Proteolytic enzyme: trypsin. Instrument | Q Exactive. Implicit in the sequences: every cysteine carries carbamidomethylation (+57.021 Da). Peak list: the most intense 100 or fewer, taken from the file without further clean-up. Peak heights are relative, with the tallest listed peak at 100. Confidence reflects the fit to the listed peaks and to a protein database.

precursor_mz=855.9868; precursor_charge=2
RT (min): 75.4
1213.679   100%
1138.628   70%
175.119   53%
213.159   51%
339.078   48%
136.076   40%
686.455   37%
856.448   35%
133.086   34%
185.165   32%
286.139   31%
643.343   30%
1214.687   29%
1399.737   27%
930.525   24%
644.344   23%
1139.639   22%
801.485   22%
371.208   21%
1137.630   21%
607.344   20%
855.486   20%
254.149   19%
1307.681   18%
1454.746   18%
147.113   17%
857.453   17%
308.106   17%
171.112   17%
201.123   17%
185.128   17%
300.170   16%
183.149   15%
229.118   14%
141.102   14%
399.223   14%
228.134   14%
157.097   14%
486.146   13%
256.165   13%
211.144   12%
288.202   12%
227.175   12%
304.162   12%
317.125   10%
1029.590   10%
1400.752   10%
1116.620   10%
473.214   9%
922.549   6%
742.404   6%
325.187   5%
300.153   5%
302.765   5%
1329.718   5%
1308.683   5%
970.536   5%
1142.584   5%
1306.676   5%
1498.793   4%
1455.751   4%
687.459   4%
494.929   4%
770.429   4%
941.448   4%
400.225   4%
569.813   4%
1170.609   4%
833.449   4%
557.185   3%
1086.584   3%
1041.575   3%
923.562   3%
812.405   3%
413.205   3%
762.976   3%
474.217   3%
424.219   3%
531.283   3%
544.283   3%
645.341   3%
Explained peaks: 175.119 = y1 | 288.202 = y2 | 686.455 = y6 | 801.485 = y7 | 930.525 = y8 | 1029.590 = y9 | 1116.620 = y10 | 1213.679 = y11 | 607.344 = y11 2+ | 1399.737 = y13 | 1498.793 = y14 | 213.159 = b2 | 185.165 = a2 | 286.139 = VGE internal | 399.223 = LVGE internal | 413.205 = EPSV internal | 400.225 = LVGE internal 13C | 687.459 = y6 13C | 1214.687 = y11 13C | 1400.752 = y13 13C
Candidate: VLVGEPSVEDTIAILR - near certain, 99%
Molecular formula: C76H131N19O25
Bond coverage: 10 of 15
Observed mass: 1709.959 Da